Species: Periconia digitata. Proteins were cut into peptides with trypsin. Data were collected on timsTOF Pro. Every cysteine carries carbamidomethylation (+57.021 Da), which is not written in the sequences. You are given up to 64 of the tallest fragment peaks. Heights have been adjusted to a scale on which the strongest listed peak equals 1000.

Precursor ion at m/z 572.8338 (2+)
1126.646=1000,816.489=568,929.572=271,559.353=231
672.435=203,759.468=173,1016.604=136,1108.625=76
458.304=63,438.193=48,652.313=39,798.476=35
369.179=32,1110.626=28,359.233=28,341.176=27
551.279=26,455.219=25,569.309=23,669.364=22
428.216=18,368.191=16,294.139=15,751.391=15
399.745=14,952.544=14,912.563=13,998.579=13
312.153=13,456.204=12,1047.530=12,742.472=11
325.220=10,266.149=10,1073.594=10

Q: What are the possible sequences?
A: QSLGSLTVALR, probability 0.99

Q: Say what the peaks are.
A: 312.15 = b_3-NH3 | 368.19 = b_4-H2O | 369.18 = b_4-NH3 | 399.75 = y_8-H2O^2 | 455.22 = b_5-H2O | 456.20 = b_5-NH3 | 458.30 = y_4 | 559.35 = y_5 | 672.44 = y_6 | 759.47 = y_7 | 798.48 = y_8-H2O | 816.49 = y_8 | 929.57 = y_9 | 952.54 = b_10-H2O | 1016.60 = y_10